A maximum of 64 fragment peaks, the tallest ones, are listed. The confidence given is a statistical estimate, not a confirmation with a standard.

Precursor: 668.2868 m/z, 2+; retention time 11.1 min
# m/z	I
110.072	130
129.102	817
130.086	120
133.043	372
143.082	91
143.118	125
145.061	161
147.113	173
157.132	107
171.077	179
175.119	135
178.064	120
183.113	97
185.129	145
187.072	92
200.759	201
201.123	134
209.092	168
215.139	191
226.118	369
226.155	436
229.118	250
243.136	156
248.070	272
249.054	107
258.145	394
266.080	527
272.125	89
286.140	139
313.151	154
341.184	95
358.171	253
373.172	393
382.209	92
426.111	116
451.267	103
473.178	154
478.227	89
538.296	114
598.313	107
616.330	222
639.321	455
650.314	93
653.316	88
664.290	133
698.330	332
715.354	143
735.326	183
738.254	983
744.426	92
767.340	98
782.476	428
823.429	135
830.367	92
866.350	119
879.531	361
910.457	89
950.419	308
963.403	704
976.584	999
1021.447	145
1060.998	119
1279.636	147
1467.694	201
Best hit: SGLDPKPQSC[Carbamidomethyl]C[Carbamidomethyl]S
Estimated confidence: near certain
Other contenders: none
PTMs: carbamidomethylation on C10 and carbamidomethylation on C11; Monoisotopic mass: 1334.5595 Da; Precursor mass error: -0.3 ppm; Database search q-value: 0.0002; Protein's organism: Apis mellifera; Neutral mass: 1334.559 Da
What each peak is:
ion	m/z
imm(C(cam))	133.043
b2	145.061
y2-H2O	248.070
b3	258.145
y2	266.080
internal-GLD	286.140
internal-PQS	313.151
internal-DPK	341.184
b4	373.172
y3	426.111
internal-PKPQ	451.267
internal-PQSC[Carbamidomethyl]	473.178
internal-PKPQS	538.296
b6	598.313
internal-PKPQSC[Carbamidomethyl]	698.330
y6	738.254
b8	823.429
y7	866.350
b9	910.457
y8	963.403

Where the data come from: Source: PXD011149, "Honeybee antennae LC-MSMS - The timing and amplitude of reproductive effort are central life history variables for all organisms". Sample organism: Apis mellifera. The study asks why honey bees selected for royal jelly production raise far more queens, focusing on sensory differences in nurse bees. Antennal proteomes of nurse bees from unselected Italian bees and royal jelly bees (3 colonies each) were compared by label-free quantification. Digestion of the proteins employed trypsin. These spectra were measured on Q Exactive.